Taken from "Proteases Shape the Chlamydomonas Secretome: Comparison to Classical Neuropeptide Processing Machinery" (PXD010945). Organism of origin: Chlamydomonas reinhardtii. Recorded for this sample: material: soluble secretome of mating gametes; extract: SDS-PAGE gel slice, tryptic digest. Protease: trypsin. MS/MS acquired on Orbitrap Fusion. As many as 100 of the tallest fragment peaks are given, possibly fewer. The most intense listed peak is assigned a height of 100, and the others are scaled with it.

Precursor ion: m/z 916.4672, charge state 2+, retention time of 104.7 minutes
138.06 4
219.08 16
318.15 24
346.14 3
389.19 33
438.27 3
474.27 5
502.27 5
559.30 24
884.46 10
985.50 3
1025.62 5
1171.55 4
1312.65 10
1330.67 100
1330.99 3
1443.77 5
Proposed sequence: AM(ox)VAIPTFTPIDGAAGGAR
Estimated probability: 0.90
Molecular formula: C80H130N22O25S
Matched intensity: 91%
Backbone bonds with an ion: 8 of 18
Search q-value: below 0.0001
Measured neutral mass: 1830.920 Da
Fragment matches: 1330.67 -> b13; 389.19 -> b4; 559.30 -> y7; 318.15 -> b3; 219.08 -> b2; 1312.65 -> b13-H2O; 884.46 -> y10; 502.27 -> b5; 474.27 -> a5; 438.27 -> b5-CH4SO; 985.50 -> y11